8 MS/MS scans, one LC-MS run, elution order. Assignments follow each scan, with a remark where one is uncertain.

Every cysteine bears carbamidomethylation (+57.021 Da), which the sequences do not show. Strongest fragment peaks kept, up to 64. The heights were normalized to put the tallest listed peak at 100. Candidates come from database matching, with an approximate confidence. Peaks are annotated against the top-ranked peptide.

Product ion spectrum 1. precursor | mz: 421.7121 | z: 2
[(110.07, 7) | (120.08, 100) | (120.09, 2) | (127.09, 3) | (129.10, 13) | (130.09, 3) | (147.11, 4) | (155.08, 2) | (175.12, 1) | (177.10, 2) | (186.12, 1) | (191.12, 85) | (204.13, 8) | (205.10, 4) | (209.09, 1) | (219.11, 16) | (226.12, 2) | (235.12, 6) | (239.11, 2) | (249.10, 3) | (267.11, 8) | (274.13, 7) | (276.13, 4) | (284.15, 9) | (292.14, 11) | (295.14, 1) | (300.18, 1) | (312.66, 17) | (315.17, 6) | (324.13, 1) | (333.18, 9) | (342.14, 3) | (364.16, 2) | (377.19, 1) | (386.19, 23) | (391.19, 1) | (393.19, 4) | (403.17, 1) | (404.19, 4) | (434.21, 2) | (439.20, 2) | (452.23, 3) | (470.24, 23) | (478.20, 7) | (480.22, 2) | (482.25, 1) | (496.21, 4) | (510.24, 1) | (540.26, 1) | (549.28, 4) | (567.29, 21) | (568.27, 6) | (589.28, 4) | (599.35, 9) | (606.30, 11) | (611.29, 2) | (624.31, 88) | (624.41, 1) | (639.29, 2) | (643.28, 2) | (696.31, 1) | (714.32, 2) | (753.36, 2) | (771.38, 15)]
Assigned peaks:
* 147.11 = y1
* 204.13 = y2
* 333.18 = y3
* 470.24 = y4
* 567.29 = y5
* 284.15 = y5^2
* 624.31 = y6
* 312.66 = y6^2
* 771.38 = y7
* 386.19 = y7^2
* 219.11 = b2
* 276.13 = b3
* 510.24 = b5
* 639.29 = b6
* 696.31 = b7
* 129.10 = y1-H2O
* 130.09 = y1-NH3
* 186.12 = y2-H2O
* 315.17 = y3-H2O
* 452.23 = y4-H2O
* 549.28 = y5-H2O
* 606.30 = y6-H2O
* 753.36 = y7-H2O
* 377.19 = y7-H2O^2
* 191.12 = a2
* 482.25 = a5
* 611.29 = a6
* 127.09 = internal GP-CO
* 155.08 = internal GP
* 177.10 = internal FG-CO
* 205.10 = internal FG
* 235.12 = internal PH
* 239.11 = internal HE-CO
* 249.10 = internal HE-H2O
* 267.11 = internal HE
* 292.14 = internal GPH
* 324.13 = internal HEG
* 364.16 = internal PHE
* 110.07 = immonium H
* 120.08 = immonium F
Suggested sequence: AFGPHEGK
Est. probability: 0.99
Also possible: -
PTMs: none
Share of listed intensity explained: 88%
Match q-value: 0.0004
Source protein: Large ribosomal subunit protein eL14 (rpl14, Q6DRN7)
Protein's organism: Danio rerio
Order taken from the database: none

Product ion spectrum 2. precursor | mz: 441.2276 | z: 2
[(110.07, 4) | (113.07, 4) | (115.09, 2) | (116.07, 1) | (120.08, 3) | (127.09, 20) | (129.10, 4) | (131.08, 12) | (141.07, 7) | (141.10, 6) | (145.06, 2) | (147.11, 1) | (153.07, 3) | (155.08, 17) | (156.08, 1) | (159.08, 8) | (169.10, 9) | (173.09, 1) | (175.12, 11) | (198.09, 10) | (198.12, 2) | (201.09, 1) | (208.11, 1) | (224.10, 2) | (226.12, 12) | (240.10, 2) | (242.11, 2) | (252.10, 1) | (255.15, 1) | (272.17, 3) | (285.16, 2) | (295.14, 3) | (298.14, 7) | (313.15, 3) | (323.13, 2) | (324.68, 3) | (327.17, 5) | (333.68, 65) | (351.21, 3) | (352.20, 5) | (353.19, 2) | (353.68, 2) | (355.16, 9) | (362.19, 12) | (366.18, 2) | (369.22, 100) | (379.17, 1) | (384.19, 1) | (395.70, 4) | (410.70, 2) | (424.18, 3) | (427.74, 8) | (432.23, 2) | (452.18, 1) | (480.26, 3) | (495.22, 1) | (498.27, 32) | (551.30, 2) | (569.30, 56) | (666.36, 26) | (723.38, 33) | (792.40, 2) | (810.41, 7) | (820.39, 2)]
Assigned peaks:
* 175.12 = y1
* 272.17 = y2
* 369.22 = y3
* 498.27 = y4
* 569.30 = y5
* 285.16 = y5^2
* 666.36 = y6
* 333.68 = y6^2
* 723.38 = y7
* 362.19 = y7^2
* 810.41 = y8
* 159.08 = b2
* 313.15 = b4
* 384.19 = b5
* 255.15 = y2-NH3
* 351.21 = y3-H2O
* 352.20 = y3-NH3
* 480.26 = y4-H2O
* 551.30 = y5-H2O
* 324.68 = y6-H2O^2
* 353.19 = y7-H2O^2
* 353.68 = y7-NH3^2
* 792.40 = y8-H2O
* 141.07 = b2-H2O
* 198.09 = b3-H2O
* 295.14 = b4-H2O
* 366.18 = b5-H2O
* 495.22 = b6-H2O
* 131.08 = a2
* 432.23 = precursor-H2O^2
* 127.09 = internal GP-CO
* 141.10 = internal PA-CO
* 145.06 = internal SG
* 155.08 = internal GP
* 169.10 = internal PA
* 173.09 = internal AE-CO
* 201.09 = internal AE
* 224.10 = internal SGP-H2O
* 226.12 = internal GPA
* 242.11 = internal SGP
* 298.14 = internal PAE
* 355.16 = internal GPAE
Suggested sequence: ASGPAEPPR
Est. probability: 0.99
Also possible: -
PTMs: none
Share of listed intensity explained: 90%
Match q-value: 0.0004
Source protein: L-lactate dehydrogenase B-A chain (ldhba, Q9PVK4)
Protein's organism: Danio rerio
Order taken from the database: none

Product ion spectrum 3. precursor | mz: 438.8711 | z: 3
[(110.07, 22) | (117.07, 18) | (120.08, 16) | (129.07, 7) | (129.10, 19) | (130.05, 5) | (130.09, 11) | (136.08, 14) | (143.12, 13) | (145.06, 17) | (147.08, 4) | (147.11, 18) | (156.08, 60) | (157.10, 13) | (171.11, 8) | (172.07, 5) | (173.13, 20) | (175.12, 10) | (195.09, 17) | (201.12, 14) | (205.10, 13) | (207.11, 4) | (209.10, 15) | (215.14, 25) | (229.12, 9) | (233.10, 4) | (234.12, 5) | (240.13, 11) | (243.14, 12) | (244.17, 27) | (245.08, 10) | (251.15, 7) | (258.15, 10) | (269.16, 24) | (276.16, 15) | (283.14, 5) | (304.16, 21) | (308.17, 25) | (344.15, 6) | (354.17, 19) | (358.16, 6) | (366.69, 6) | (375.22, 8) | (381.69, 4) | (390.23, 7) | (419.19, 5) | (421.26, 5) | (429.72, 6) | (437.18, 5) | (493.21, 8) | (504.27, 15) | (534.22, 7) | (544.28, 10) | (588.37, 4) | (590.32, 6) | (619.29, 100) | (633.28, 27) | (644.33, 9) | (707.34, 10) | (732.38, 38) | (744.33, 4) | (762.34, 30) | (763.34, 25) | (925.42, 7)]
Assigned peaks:
* 147.11 = y1
* 390.23 = y3
* 590.32 = y5
* 381.69 = y7^2
* 925.42 = y8
* 129.07 = b2
* 129.10 = y1-H2O
* 130.09 = y1-NH3
* 120.08 = immonium F
* 136.08 = immonium Y
Suggested sequence: AGNFYGDAEKDK
Est. probability: 0.85
Also possible: -
PTMs: none
Share of listed intensity explained: 12%
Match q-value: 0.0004
Source protein: Calreticulin (calr3b, A0A0R4IL29)
Protein's organism: Danio rerio
Order taken from the database: A1-G2, N3-F4, G6-D7, A8-E9, K10-D11

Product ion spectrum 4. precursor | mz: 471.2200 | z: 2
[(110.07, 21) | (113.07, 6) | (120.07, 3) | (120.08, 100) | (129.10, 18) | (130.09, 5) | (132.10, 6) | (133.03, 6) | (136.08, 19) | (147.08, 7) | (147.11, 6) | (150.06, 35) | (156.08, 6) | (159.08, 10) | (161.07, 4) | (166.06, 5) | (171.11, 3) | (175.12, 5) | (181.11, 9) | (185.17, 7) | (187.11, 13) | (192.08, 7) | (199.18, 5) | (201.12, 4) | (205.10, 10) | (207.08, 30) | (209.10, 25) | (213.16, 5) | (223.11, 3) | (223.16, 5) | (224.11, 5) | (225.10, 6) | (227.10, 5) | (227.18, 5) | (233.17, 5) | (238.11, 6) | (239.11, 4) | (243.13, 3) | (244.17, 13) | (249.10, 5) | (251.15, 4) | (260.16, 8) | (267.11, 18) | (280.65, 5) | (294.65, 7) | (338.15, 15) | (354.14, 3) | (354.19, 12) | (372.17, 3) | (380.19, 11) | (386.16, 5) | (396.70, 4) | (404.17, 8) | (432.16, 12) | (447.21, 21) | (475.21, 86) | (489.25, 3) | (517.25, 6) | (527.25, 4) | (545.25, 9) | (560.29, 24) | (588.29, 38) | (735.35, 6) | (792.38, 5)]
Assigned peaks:
* 150.06 = y1
* 207.08 = y2
* 209.10 = b2
* 338.15 = b3
* 475.21 = b4
* 238.11 = b4^2
* 588.29 = b5
* 294.65 = b5^2
* 735.35 = b6
* 792.38 = b7
* 396.70 = b7^2
* 181.11 = a2
* 447.21 = a4
* 560.29 = a5
* 205.10 = internal FG
* 223.16 = internal HI-CO
* 239.11 = internal HE-CO
* 249.10 = internal HE-H2O
* 251.15 = internal HI
* 267.11 = internal HE
* 380.19 = internal EHI
* 386.16 = internal HEH-H2O
* 404.17 = internal HEH
* 517.25 = internal HEHI
* 110.07 = immonium H
* 120.08 = immonium F
Suggested sequence: AHEHIFGM
Est. probability: 0.98
Also possible: -
PTMs: none
Share of listed intensity explained: 67%
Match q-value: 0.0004
Source protein: Fumarylacetoacetase isoform X1 (fah, A0AC58FY41)
Protein's organism: Danio rerio
Order taken from the database: A1-H2

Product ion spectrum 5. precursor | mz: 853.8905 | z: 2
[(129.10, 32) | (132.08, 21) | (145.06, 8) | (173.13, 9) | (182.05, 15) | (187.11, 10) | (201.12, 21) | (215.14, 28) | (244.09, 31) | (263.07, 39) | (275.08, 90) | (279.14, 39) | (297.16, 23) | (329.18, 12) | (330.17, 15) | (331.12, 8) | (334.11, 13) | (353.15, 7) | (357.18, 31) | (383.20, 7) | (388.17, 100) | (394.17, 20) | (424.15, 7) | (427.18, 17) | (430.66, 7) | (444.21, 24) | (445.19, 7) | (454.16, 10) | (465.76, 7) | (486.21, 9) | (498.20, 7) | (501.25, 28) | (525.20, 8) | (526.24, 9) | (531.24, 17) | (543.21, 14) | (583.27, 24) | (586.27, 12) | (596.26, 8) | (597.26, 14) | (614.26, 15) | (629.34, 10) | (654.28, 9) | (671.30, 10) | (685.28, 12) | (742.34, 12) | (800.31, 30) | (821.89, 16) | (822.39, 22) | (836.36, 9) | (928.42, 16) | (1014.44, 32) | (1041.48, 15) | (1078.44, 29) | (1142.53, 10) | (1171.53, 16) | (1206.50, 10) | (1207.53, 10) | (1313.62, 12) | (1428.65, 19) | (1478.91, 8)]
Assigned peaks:
* 279.14 = y2
* 394.17 = y3
* 1078.44 = y11
* 275.08 = b2
* 388.17 = b3
* 501.25 = b4
* 629.34 = b5
* 1171.53 = b11
* 586.27 = b11^2
* 1313.62 = b13
* 1428.65 = b14
* 215.14 = y2-CH4SO
* 330.17 = y3-CH4SO
* 1014.44 = y11-CH4SO
* 1142.53 = y12-CH4SO
* 821.89 = precursor-CH4SO^2
* 331.12 = internal GGSE
* 334.11 = internal ADM[+15.9949]
* 543.21 = internal PGGSED
* 822.39 = precursor-CH4SO^2+i
Suggested sequence: NCILKPGGSEDAADM[+15.9949]L
Est. probability: 0.80
Also possible: -

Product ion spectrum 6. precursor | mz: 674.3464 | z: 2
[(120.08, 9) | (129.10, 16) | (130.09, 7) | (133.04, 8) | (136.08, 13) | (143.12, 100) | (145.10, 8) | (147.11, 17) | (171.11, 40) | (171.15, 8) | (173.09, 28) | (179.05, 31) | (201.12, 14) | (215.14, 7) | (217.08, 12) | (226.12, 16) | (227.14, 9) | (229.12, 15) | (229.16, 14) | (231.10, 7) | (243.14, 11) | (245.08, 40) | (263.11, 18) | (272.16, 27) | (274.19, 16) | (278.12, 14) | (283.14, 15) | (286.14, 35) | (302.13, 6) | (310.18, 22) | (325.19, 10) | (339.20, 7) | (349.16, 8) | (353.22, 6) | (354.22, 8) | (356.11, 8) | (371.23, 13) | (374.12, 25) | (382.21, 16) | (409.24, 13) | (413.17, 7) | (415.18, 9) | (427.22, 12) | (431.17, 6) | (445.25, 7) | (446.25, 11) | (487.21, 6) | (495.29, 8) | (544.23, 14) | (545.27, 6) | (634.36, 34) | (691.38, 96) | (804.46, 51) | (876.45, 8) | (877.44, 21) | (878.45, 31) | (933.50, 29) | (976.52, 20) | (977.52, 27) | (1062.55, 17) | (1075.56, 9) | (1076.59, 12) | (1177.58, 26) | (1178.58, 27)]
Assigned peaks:
* 147.11 = y1
* 310.18 = y2
* 409.24 = y3
* 634.36 = y5
* 691.38 = y6
* 804.46 = y7
* 933.50 = y8
* 1062.55 = y9
* 1177.58 = y10
* 171.11 = b2
* 286.14 = b3
* 415.18 = b4
* 544.23 = b5
* 129.10 = y1-H2O
* 130.09 = y1-NH3
* 143.12 = a2
* 201.12 = internal LD-CO
* 215.14 = internal EL-CO
* 217.08 = internal DE-CO
* 226.12 = internal PQ
* 229.12 = internal LD
* 243.14 = internal EL
* 245.08 = internal DE
* 283.14 = internal GPQ
* 325.19 = internal PQV
* 356.11 = internal DEE-H2O
* 374.12 = internal DEE
* 382.21 = internal GPQV
* 487.21 = internal LDEE
* 136.08 = immonium Y
* 1178.58 = y10+i
Suggested sequence: GLDEELGPQVYK
Est. probability: 0.99
Also possible: -
PTMs: none
Share of listed intensity explained: 64%
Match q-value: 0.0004
Source protein: Proteasome subunit alpha type (psma6b, Q6DGY8)
Protein's organism: Danio rerio
Order taken from the database: G1-L2, P8-Q9

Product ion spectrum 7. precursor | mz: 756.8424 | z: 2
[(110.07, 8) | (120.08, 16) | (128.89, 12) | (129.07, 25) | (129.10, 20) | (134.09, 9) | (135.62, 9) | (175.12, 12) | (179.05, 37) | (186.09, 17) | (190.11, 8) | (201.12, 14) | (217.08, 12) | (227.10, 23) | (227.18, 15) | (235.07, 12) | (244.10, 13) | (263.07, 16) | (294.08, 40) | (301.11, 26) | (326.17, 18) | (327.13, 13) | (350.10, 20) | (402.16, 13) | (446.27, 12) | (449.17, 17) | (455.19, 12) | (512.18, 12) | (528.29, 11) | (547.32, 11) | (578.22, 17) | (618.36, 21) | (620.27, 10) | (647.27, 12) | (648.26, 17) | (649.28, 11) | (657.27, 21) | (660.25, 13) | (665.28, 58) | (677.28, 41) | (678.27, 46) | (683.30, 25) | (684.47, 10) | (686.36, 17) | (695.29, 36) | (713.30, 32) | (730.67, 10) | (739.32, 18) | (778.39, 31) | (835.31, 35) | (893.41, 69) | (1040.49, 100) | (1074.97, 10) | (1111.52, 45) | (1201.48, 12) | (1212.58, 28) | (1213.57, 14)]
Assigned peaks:
* 175.12 = y1
* 446.27 = y4
* 547.32 = y5
* 618.36 = y6
* 778.39 = y7
* 893.41 = y8
* 1040.49 = y9
* 1111.52 = y10
* 1212.58 = y11
* 129.07 = b2
* 186.09 = b3
* 301.11 = b4
* 402.16 = b5
* 620.27 = b7
* 455.19 = b6-H2O
* 244.10 = internal AGD
* 120.08 = immonium F
Suggested sequence: GAGDTAFDCATSALR
Est. probability: 0.99
Also possible: -
PTMs: only the fixed ones
Share of listed intensity explained: 37%
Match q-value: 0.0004
Order taken from the database: G1-A2, S12-L14

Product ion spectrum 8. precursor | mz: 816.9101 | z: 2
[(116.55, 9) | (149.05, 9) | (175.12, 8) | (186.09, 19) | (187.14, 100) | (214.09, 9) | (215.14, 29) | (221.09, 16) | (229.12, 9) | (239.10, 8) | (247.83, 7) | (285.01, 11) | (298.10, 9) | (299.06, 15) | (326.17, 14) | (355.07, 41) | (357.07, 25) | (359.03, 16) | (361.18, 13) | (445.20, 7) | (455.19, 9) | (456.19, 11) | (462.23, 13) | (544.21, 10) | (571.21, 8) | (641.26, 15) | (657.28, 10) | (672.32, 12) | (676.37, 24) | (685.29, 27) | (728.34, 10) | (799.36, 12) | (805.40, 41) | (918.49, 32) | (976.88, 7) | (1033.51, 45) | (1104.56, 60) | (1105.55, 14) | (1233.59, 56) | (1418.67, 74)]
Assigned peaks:
* 175.12 = y1
* 361.18 = y3
* 462.23 = y4
* 676.37 = y6
* 805.40 = y7
* 918.49 = y8
* 1033.51 = y9
* 1104.56 = y10
* 1233.59 = y11
* 1418.67 = y13
* 215.14 = b2
* 672.32 = y12-H2O^2
* 187.14 = a2
* 186.09 = internal GQ
* 229.12 = internal DI
Suggested sequence: TIGQEADIETLTGER
Est. probability: 0.99
Also possible: -
PTMs: none
Share of listed intensity explained: 62%
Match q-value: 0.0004
Source protein: Fatty acid binding protein 1-B.1 (fabp1b.1, Q4VBT1)
Protein's organism: Danio rerio
Order taken from the database: T1-I2, G3-Q4, T10-L11, G13-E14

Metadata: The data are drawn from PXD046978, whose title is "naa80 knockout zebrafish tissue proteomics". Organism of origin: Danio rerio. The sample: material: gut; genotype: wild type. The peptides come from proteins digested with trypsin. Acquisition details: instrument Orbitrap Exploris 480, fragmentation HCD.